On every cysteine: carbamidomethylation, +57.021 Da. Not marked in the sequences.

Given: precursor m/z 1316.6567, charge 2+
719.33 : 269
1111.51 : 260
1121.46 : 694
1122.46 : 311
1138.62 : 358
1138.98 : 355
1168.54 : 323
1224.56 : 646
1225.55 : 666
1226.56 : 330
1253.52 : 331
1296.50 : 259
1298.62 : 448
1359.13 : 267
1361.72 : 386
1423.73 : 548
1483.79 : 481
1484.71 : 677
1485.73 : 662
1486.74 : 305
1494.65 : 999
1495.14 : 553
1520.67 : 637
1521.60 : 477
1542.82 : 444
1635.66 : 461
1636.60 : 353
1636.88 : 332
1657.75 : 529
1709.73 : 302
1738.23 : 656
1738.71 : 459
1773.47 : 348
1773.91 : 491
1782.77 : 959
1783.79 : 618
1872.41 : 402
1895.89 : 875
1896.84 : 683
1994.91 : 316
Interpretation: LAGNPLAVIFDGDNLSDEAMQAITR picked at isotope +1
Chance of being right: 0.50
Next best: LAGNPLAVIFDGDDLSDEAMQAITR - 0.40
The fragments do not clearly separate these candidates.
Precursor neutral mass: 2631.299 Da (M+1 peak)
Annotated peaks, assuming the first:
719.33 : 269 y6
1111.51 : 260 b11
1121.46 : 694 y10
1122.46 : 311 y10 13C
1138.62 : 358 y21²⁺
1138.98 : 355 n/a
1168.54 : 323 b12
1224.56 : 646 y23²⁺
1225.55 : 666 n/a
1226.56 : 330 n/a
1253.52 : 331 n/a
1296.50 : 259 n/a
1298.62 : 448 n/a
1359.13 : 267 n/a
1361.72 : 386 n/a
1423.73 : 548 n/a
1483.79 : 481 n/a
1484.71 : 677 n/a
1485.73 : 662 n/a
1486.74 : 305 n/a
1494.65 : 999 n/a
1495.14 : 553 n/a
1520.67 : 637 y14
1521.60 : 477 y14 13C
1542.82 : 444 n/a
1635.66 : 461 y15
1636.60 : 353 y15 13C
1636.88 : 332 n/a
1657.75 : 529 n/a
1709.73 : 302 n/a
1738.23 : 656 n/a
1738.71 : 459 n/a
1773.47 : 348 n/a
1773.91 : 491 n/a
1782.77 : 959 y16
1783.79 : 618 y16 13C
1872.41 : 402 n/a
1895.89 : 875 y17
1896.84 : 683 y17 13C
1994.91 : 316 y18

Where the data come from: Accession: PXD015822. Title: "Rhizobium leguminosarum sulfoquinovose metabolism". The material is from Rhizobium cf. leguminosarum. Conditions of this sample: material: whole cell lysate; treatment: sulfoquinovose. The peptides come from proteins digested with trypsin. Peptides were fragmented with CID and the spectra were recorded on LTQ Orbitrap Elite. Fragments were measured at unit resolution, so match them within 0.5 m/z.